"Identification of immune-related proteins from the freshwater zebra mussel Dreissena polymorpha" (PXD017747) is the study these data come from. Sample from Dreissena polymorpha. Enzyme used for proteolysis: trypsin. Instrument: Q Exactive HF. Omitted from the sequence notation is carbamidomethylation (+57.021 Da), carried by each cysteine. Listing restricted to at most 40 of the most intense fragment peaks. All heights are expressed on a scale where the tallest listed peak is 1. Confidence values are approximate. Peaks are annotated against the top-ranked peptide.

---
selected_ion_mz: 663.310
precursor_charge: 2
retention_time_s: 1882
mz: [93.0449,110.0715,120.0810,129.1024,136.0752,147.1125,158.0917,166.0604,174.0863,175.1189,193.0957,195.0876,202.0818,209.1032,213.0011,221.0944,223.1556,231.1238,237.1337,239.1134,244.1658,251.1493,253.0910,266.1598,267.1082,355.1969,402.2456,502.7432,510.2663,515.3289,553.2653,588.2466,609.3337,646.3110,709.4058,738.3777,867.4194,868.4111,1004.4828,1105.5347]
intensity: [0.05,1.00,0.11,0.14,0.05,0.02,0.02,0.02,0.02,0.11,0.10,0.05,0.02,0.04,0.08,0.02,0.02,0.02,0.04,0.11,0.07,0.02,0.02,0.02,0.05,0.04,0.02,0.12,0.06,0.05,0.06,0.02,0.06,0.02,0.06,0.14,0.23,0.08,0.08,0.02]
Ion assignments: 110.0715 [immonium H] | 867.4194 [y7+] | 738.3777 [y6+] | 502.7432 [y8++] | 120.0810 [immonium F] | 175.1189 [y1+] | 239.1134 [int(TH)] | 193.0957 [a2+] | 1004.4828 [y8+] | 609.3337 [y5+] | 510.2663 [y4+] | 553.2653 [y9++] | 136.0752 [immonium Y] | 267.1082 [int(HE)] | 221.0944 [b2+] | 158.0917 [y1-NH3+] | 1105.5347 [y9+] | 588.2466 [b5+]
Candidate sequences:
* GYTHEEVTFSR (confidence 0.99)
PTMs: none
Monoisotopic mass: 1324.6048 Da
Measured neutral mass: 1324.605 Da
Order not fixed by the main ion series: G1-Y2, T8-S10